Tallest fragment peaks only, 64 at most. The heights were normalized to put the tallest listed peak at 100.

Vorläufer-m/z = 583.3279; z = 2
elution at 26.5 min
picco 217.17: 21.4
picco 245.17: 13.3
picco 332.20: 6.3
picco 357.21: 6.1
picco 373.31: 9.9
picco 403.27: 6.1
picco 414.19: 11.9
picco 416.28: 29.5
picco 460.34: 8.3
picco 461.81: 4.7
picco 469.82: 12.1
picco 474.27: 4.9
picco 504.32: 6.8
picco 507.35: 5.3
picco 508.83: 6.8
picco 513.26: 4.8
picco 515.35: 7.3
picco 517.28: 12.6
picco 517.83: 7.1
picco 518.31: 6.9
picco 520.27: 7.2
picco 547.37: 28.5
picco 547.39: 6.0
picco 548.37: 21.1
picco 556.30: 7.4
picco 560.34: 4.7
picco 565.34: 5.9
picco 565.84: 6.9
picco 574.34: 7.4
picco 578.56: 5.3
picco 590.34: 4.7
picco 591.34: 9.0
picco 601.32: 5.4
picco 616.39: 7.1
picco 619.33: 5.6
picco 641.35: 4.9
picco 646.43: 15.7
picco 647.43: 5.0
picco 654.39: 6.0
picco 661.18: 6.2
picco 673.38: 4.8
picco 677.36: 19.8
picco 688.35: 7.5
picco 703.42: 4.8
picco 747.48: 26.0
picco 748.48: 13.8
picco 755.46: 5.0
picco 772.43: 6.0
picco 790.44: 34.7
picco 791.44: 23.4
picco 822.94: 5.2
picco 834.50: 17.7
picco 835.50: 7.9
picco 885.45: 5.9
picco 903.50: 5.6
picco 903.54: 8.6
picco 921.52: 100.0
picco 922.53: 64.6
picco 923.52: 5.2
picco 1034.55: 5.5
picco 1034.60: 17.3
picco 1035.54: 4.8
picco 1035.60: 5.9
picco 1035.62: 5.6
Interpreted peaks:
m/z 373.31: y3
m/z 460.34: y4
m/z 547.37: y5
m/z 646.43: y6
m/z 747.48: y7
m/z 834.50: y8
m/z 921.52: y9
m/z 332.20: b3
m/z 520.27: b5
m/z 619.33: b6
m/z 601.32: b6-H2O
m/z 688.35: b7-H2O
m/z 217.17: a2
m/z 591.34: a6
m/z 245.17: b2 or y2
m/z 903.54: y9-H2O or b9-H2O
m/z 1034.60: y10 or b10
m/z 574.34: parent-H2O++
m/z 647.43: y6 iso1
m/z 748.48: y7 iso1
m/z 835.50: y8 iso1
m/z 922.53: y9 iso1
Match: MLSSTVSSKIL - 99%
Calculated mass: 1164.6424 Da | Precursor mass error: -1.0 ppm | Share of listed intensity explained: 53% | Bonds covered: 7 of 10 | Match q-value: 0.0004 | Source protein: Phosphopentomutase (PGM2, Q96G03) | Protein positions: 374-384 | Protein's organism: Homo sapiens | Precursor neutral mass: 1164.641 Da

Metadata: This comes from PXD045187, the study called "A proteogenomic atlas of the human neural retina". The biological material was derived from Homo sapiens. Sample conditions: material: neural retina; clinical group: healthy (no visual impairment). enzyme=chymotrypsin. Spectrometer: timsTOF Pro 2. Low-resolution MS/MS; allow 0.5 m/z on fragment masses.